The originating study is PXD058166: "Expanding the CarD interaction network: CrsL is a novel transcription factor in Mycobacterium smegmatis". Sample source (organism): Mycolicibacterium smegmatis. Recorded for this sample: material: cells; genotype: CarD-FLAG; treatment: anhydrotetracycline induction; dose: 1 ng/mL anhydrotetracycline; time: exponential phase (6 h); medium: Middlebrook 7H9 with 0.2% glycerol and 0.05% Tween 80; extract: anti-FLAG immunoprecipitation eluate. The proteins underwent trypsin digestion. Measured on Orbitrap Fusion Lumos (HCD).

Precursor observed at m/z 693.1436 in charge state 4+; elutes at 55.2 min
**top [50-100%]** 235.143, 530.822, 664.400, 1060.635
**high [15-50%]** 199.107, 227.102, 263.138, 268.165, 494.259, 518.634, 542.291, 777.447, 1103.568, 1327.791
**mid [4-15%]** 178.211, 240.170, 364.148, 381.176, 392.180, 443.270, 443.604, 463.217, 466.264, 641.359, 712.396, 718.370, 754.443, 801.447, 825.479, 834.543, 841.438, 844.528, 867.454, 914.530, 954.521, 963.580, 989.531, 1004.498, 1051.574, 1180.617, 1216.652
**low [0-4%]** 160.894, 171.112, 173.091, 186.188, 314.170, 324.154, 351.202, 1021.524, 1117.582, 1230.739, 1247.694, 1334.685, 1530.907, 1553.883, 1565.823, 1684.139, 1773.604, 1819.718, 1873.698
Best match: VYEAIVKGENIPEPGIPESFKVLLK (confidence 0.90)
Mods: none
Error: +3.2 ppm
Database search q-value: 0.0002
Protein: DNA-directed RNA polymerase subunit beta (rpoB, P60281)
Position in protein: 1093-1117
Precursor neutral mass: 2768.545 Da
Order not fixed by the main ion series: V1-Y2, I5-E9, P12-E13, G15-I16, S19-K25
Fragment annotation:
* 171.112 = GI internal
* 199.107 = PE-CO internal
* 227.102 = PE internal
* 235.143 = a2
* 263.138 = b2
* 268.165 = PGI internal
* 314.170 = EAI internal
* 324.154 = PEP internal
* 364.148 = YEA internal
* 381.176 = PEPG internal
* 392.180 = b3
* 443.270 = y12³⁺
* 443.604 = y12³⁺ iso1
* 463.217 = b4
* 494.259 = PEPGI internal
* 518.634 = y14³⁺
* 530.822 = y9²⁺
* 664.400 = y12²⁺
* 777.447 = y14²⁺
* 825.479 = y15-NH3²⁺
* 834.543 = y7
* 963.580 = y8
* 989.531 = b9
* 1060.635 = y9
* 1103.568 = b10
* 1216.652 = b11
* 1230.739 = y11
* 1327.791 = y12
* 1553.883 = y14